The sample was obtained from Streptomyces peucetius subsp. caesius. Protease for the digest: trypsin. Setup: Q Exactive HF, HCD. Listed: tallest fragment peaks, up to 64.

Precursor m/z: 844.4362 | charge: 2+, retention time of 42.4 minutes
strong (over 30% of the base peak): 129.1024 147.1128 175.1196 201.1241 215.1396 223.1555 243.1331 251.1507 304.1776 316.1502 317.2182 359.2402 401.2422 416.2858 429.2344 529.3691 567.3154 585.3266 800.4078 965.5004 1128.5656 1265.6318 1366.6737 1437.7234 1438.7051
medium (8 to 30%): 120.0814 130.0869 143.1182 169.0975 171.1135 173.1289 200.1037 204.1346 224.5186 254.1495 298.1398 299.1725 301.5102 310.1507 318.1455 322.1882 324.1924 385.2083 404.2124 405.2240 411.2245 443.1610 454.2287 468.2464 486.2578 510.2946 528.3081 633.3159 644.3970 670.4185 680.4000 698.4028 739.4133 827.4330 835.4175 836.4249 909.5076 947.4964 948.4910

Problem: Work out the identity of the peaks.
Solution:
y1	175.1196
y3	359.2402
y7++	411.2245
y9	965.5004
y10	1128.5656
y11	1265.6318
y11++	633.3159
y12	1366.6737
y13	1437.7234
b2	251.1507
b3	322.1882
y9-H2O	947.4964
y9-NH3	948.4910
b3-H2O	304.1776
b4-H2O	405.2240
a2	223.1555
p-H2O++	835.4175
internal ATH	310.1507
F immonium	120.0814

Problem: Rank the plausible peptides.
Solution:
  HLATHYGSLSFDIAR, 99%

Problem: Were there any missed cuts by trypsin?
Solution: No.

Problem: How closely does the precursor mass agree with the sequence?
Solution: The m/z should be 844.4312 in theory, so the error is +5.9 ppm.